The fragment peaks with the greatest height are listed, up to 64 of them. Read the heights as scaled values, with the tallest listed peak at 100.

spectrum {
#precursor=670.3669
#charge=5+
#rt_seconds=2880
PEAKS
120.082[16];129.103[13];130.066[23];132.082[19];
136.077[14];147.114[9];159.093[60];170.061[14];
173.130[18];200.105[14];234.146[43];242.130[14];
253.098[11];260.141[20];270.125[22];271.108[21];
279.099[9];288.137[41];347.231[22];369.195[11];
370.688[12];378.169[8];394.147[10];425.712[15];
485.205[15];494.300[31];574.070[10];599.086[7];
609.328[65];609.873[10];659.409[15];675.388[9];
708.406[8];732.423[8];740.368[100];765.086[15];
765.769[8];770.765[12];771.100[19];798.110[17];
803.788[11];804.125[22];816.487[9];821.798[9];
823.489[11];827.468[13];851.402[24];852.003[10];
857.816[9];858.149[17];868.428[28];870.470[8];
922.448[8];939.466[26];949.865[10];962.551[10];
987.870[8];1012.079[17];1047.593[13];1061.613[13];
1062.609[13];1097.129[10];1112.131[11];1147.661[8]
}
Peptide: WTVDYLSQVGGKKEVKIHVAAVAQMDFISK (highly likely)
Modifications: none | Elemental formula: C153H243N39O43S | Error: +7.0 ppm | Explained intensity: 64% | From protein: tRNA wybutosine-synthesizing protein 5 (TYW5, A2RUC4)
Annotation:
147.114 y1
234.146 y2
347.231 y3
494.300 y4
609.328 y5
740.368 y6
370.688 y6++
868.428 y7
939.466 y8
987.870 y27+++
288.137 b2
770.765 b21+++
803.788 b22+++
827.468 b23+++
129.103 y1-H2O
851.402 y7-NH3
425.712 y7-H2O++
922.448 y8-NH3
1062.609 y19-H2O++
270.125 b2-H2O
369.195 b3-H2O
260.141 a2
200.105 internal AQ
279.099 internal DY
378.169 internal VDY
394.147 internal MDF
120.082 immonium F
136.077 immonium Y
159.093 immonium W
771.100 b21+++ isotope
804.125 b22+++ isotope

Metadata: Taxonomy: Homo sapiens. Protein digestion was performed with trypsin. Fragmented by HCD.